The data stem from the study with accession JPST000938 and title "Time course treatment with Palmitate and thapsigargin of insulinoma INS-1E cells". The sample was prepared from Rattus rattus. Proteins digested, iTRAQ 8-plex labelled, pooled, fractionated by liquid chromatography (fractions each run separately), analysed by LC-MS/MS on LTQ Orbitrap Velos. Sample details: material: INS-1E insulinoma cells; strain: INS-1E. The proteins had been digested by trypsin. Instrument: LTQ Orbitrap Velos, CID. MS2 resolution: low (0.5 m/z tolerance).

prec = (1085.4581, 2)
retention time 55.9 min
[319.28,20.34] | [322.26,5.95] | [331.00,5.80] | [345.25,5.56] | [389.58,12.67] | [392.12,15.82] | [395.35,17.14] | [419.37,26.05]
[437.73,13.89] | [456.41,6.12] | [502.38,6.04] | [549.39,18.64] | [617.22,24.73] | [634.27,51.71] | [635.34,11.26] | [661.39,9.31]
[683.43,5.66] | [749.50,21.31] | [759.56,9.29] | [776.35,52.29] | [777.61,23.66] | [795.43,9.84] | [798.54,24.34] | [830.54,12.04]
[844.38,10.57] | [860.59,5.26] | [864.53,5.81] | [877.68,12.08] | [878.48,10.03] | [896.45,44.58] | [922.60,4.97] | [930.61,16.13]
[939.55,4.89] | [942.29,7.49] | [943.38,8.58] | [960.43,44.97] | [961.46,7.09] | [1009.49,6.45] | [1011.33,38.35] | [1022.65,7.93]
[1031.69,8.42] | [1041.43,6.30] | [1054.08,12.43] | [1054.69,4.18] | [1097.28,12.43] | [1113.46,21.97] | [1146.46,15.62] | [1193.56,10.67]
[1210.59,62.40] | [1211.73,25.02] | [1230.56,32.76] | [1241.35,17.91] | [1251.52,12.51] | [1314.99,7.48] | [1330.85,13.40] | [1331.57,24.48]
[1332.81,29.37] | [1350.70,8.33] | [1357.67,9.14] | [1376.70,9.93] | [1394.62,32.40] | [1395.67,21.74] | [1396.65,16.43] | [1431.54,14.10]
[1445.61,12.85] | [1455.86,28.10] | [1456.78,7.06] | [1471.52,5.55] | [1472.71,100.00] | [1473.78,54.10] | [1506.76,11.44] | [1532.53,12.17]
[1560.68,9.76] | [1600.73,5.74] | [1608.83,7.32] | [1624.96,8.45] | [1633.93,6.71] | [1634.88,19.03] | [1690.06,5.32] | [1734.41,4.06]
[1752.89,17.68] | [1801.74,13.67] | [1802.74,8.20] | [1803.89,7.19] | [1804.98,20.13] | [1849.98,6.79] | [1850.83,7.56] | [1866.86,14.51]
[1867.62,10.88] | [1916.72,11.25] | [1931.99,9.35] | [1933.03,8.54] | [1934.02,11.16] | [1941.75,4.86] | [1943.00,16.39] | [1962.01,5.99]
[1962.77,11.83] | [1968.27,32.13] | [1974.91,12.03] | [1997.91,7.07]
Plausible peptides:
1. [iTRAQ8plex]-NQNDTFADFDC[Carbamidomethyl]M[Oxidation]TDR (0.99)
Elemental formula: C81[13C]7H132N25[15N]O34S2
Matched intensity: 31%
Bonds covered: 7 of 14
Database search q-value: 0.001
Measured neutral mass: 2168.902 Da
Annotated peaks: b1 at 419.37; b3 at 661.39; b4 at 776.35; b5-NH3 at 860.59; y7-H2O at 942.29; y7-NH3 at 943.38; y7 at 960.43; y7 M+1 at 961.46; y9 at 1146.46; b8-NH3 at 1193.56; b8 at 1210.59; b8 M+1 at 1211.73; b9 at 1357.67; y11 at 1394.62; y11 M+1 at 1395.67; b10 at 1472.71; b10 M+1 at 1473.78